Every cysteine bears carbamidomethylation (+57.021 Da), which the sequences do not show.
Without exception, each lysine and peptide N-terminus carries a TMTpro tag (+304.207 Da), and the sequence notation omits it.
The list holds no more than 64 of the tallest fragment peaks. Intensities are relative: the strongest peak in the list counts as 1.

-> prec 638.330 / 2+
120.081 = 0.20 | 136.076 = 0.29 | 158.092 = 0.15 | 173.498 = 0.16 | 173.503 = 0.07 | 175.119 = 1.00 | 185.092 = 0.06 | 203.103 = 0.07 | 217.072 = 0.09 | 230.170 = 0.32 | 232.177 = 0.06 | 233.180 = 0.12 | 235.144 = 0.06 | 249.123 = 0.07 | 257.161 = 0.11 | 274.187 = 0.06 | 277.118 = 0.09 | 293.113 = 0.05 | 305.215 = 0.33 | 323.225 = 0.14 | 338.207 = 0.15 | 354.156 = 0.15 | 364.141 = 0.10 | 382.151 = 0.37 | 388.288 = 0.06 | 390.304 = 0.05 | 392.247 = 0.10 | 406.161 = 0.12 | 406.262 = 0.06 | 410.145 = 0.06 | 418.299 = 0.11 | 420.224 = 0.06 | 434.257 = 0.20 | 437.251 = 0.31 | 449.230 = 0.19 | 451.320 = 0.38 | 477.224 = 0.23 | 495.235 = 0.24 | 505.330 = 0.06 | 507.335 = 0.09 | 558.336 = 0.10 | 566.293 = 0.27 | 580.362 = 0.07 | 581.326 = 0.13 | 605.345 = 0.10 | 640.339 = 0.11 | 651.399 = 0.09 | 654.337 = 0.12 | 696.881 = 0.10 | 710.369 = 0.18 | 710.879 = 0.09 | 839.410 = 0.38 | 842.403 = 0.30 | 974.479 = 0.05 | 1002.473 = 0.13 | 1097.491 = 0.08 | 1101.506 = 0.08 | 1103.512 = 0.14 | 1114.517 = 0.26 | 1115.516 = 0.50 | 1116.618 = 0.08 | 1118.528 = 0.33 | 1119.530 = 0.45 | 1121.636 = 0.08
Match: EFEEYVR
Reliability: firm
Could also be: -
Chemical formula: C52[13C]7H87N11[15N]2O18; Backbone bonds with an ion: 6 of 6; Source protein: RING finger protein 112 (Rnf112, O70418); Position in protein: 467-473; Species: Rattus norvegicus; Stretches of unproven order: none
Peak identities: {"Imm-F": 120.081, "Imm-Y": 136.076, "y1-NH3": 158.092, "y1": 175.119, "y2-NH3": 257.161, "y2": 274.187, "intact tag": 305.215, "internal FEE": 406.161, "a1": 406.262, "y3-NH3": 420.224, "b1": 434.257, "y3": 437.251, "y4": 566.293, "b2": 581.326, "b3": 710.369, "b4": 839.410, "y6": 842.403, "a5": 974.479, "b5": 1002.473}

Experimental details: Organism(s): Rattus norvegicus. Experimental condition: material: whole brain. Proteins were subjected to digestion with trypsin. Acquired on Orbitrap Fusion with HCD.